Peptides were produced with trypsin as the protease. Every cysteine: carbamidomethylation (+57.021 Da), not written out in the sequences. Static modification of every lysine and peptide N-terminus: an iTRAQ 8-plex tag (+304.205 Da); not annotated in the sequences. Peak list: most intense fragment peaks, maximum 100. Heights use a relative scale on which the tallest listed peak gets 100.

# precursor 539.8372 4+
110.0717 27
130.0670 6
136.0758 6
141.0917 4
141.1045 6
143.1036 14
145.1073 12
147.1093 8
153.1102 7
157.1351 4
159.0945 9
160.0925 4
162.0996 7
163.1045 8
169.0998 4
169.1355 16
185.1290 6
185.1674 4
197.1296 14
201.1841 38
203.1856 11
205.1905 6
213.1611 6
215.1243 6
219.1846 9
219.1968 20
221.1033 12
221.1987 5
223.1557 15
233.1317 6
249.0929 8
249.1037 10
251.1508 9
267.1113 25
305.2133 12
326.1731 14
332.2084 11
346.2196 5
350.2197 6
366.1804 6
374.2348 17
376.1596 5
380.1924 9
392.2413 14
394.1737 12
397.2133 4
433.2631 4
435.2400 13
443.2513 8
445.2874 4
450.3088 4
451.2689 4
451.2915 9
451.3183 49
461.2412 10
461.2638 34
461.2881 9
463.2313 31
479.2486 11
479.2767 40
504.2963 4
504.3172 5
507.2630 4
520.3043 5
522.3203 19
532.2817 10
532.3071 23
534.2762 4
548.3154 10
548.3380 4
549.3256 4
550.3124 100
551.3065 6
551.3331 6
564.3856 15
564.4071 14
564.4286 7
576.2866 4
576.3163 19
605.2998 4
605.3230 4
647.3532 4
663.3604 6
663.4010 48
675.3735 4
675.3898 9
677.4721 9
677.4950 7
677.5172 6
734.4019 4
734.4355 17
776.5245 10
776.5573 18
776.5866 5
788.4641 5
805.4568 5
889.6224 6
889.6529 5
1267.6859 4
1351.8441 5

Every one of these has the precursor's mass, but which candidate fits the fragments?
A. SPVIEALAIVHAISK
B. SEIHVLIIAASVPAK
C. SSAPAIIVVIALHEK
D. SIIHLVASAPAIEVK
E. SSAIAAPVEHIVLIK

Option E, SSAIAAPVEHIVLIK. Tally of matched b and y ions: 2 for A, 3 for B, 5 for C, 3 for D and 14 for E.

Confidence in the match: 0.99
Fragment ions: imm. H = 110.0717; cleaved tag = 305.2133; internal PVE = 326.1731; internal HIV = 350.2197; internal VEH = 366.1804; internal EHI = 380.1924; b1 = 392.2413; y9^3 = 451.2915; y1 = 451.3183; b2-H2O = 461.2638; internal PVEH = 463.2313; b2 = 479.2767; a3 = 522.3203; b3-H2O = 532.3071; b3 = 550.3124; y2 = 564.4071; internal PVEHI = 576.3163; b4 = 663.4010; y3 = 677.4950; b5 = 734.4355; y4 = 776.5573; b6 = 805.4568; y5 = 889.6529; b10 = 1267.6859; y9 = 1351.8441